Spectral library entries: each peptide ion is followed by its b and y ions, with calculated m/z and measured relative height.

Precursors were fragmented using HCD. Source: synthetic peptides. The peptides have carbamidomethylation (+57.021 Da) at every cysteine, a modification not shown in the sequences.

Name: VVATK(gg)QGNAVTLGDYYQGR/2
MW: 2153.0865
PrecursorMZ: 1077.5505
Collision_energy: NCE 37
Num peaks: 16
175.119 14 y1
199.144 31 b2
232.140 15 y2
270.181 14 b3
360.199 16 y3
523.262 13 y4
686.326 100 y5
801.353 9 y6
858.374 43 y7
971.458 22 y8
1072.506 63 y9
1171.574 31 y10
1242.611 22 y11
1356.654 10 y12
1413.676 50 y13
1541.734 20 y14

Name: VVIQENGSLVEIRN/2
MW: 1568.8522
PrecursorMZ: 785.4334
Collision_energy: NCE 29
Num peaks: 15
133.061 15 y1
199.144 87 b2
289.162 38 y2
312.228 21 b3
402.246 45 y3
440.287 23 b4
531.289 55 y4
629.823 19 y11²⁺
630.357 34 y5
743.441 47 y6
887.495 45 y8
1001.537 89 y9
1130.580 100 y10
1258.639 55 y11
1371.723 28 y12

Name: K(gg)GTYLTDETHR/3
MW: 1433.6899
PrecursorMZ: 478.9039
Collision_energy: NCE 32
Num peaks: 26
156.593 4 y2²⁺
175.119 25 y1
207.116 7 y3²⁺
271.638 4 y4²⁺
300.167 8 b2
312.178 17 y2
329.151 11 y5²⁺
379.675 24 y6²⁺
389.708 2 b6²⁺
401.214 15 b3
413.226 41 y3
436.217 6 y7²⁺
517.749 5 y8²⁺
542.268 57 y4
564.278 49 b4
568.273 2 y9²⁺
596.783 7 y10²⁺
657.295 100 y5
677.362 27 b5
758.343 99 y6
778.409 1 b6
871.427 18 y7
893.436 3 b7
1034.490 6 y8
1135.538 2 y9
1192.559 4 y10

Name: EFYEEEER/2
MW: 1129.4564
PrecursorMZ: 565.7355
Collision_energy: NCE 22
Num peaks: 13
175.119 10 y1
277.118 30 b2
304.162 20 y2
346.148 3 y5²⁺
427.680 76 y6²⁺
433.204 45 y3
440.182 5 b3
501.214 7 y7²⁺
562.247 100 y4
569.224 3 b4
691.289 92 y5
854.353 88 y6
1001.421 2 y7

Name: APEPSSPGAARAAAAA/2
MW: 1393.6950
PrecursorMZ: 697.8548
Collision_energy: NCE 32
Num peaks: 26
161.092 5 y2
169.097 45 b2
232.129 2 y3
298.140 43 b3
395.193 2 b4
413.730 14 y10²⁺
457.246 7 y11²⁺
482.225 3 b5
530.305 3 y6
546.775 2 b12²⁺
549.289 71 y13²⁺
569.257 8 b6
582.294 3 b13²⁺
601.342 6 y7
613.810 2 y14²⁺
617.812 6 b14²⁺
653.331 9 b15²⁺
662.336 18 y15²⁺
672.379 5 y8
729.400 11 y9
826.453 88 y10
913.485 21 y11
1000.517 21 y12
1097.570 100 y13
1163.580 1 b13
1226.612 20 y14

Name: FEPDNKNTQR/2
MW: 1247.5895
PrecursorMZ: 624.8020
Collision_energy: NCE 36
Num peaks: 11
175.119 8 y1
277.118 17 b2
380.707 21 y6²⁺
404.225 16 y3
438.220 8 y7²⁺
486.746 100 y8²⁺
518.268 27 y4
646.363 8 y5
760.406 35 y6
875.433 22 y7
972.486 73 y8